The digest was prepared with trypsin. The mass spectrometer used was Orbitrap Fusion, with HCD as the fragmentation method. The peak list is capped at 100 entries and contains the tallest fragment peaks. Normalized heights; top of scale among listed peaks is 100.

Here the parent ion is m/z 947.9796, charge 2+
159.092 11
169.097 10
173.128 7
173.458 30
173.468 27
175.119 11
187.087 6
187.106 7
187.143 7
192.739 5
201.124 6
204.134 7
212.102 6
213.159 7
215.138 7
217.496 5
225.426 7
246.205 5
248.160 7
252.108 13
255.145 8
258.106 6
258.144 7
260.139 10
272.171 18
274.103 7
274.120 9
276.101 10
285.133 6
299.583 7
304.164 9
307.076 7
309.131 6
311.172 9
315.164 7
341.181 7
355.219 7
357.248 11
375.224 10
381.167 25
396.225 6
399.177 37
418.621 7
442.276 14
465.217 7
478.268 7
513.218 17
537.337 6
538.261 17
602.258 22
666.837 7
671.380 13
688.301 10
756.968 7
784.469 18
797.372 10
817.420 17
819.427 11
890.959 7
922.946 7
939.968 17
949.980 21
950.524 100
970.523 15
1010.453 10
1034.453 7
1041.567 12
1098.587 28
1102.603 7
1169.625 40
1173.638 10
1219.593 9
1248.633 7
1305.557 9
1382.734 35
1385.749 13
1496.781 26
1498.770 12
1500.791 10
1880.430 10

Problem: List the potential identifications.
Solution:
  NFHNGGVAGAADITQGLPR | 0.99

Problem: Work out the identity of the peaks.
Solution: 1169.625 y(12), 399.177 b(3), 1382.734 y(15), 1098.587 y(11), 1496.781 y(16), 381.167 b(3)-H2O, 784.469 y(7), 272.171 y(2), 513.218 b(4), 817.420 y(17)^2, 970.523 y(9), 442.276 y(4), 671.380 y(6), 1041.567 y(10), 175.119 y(1), 797.372 b(8), 255.145 y(2)-NH3, 890.959 y(18)^2, 309.131 HNG internal, 396.225 QGLP internal, 258.106 AAD internal

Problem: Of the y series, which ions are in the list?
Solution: y1, y2, y4, y6, y7, y9, y10, y11, y12, y15, y16, y17 and y18.

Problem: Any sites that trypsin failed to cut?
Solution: None.

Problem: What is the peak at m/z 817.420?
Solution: m/z 817.420 is identified as y(17)^2, representing the last 17 residues (HNGGVAGAADITQGLPR), charge 2+.

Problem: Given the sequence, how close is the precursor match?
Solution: The computed m/z is 947.9796; the error is therefore 0.0 ppm.